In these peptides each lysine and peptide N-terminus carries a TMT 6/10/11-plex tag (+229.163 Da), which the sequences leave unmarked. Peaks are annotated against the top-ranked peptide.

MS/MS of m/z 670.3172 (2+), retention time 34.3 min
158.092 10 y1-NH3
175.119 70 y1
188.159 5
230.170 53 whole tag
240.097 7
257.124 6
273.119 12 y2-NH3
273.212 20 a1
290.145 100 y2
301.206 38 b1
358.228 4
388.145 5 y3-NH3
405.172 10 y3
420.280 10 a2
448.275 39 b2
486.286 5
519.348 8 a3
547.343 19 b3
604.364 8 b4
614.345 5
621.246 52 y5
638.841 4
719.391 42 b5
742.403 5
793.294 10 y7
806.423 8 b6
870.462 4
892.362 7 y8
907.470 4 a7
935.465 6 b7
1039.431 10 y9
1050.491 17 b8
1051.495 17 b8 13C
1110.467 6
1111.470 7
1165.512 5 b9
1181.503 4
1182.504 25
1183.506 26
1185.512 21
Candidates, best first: {"AFVGDSEDDR": "very high"}
Molecular formula: C53[13C]4H87N14[15N]O22
Calculated mass: 1338.6255 Da
Precursor error: -4.2 ppm
Share of listed intensity explained: 81%
Backbone bonds with an ion: 9 of 9
Protein's organism: Drosophila melanogaster
Order taken from the database: none

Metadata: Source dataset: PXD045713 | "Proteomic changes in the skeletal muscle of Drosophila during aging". Biological source: Drosophila melanogaster. Sample conditions: run type: fraction series; strain: w1118; material: thorax (skeletal muscle), male; mixed conditions: age 1 week and 8 weeks; fraction: 3. Cleaved with trypsin. Fragmentation by HCD; spectra measured on Orbitrap Fusion.